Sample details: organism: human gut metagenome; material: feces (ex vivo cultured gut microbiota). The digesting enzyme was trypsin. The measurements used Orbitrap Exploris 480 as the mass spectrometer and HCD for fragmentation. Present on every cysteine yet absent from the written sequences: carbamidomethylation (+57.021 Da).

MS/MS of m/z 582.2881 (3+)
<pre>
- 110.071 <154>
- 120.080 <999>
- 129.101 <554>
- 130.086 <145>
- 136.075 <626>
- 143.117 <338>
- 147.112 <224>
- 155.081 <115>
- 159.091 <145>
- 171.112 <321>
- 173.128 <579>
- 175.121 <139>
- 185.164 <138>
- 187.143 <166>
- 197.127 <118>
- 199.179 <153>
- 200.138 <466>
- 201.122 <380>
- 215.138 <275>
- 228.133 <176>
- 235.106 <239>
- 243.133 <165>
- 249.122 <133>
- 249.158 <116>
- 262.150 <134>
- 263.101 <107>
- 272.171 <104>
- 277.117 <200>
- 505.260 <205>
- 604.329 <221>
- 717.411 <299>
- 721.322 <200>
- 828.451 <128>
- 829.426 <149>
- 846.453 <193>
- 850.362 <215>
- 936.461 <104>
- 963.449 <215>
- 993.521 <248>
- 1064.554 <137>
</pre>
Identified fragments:
110.071,imm. H
175.121,y1
200.138,a2
228.133,b2
262.150,y2
829.426,y7
Rank 1: NIIGEM[+15.9949]ELDHTLTSR (0.90)
Modifications: oxidation on M6
Calculated monoisotopic mass: 1743.8461 Da
Intensity explained: 13%
Bond coverage: 4 of 14
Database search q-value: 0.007
Residues the ladder does not order: N1-I2, I3-L8, D9-T13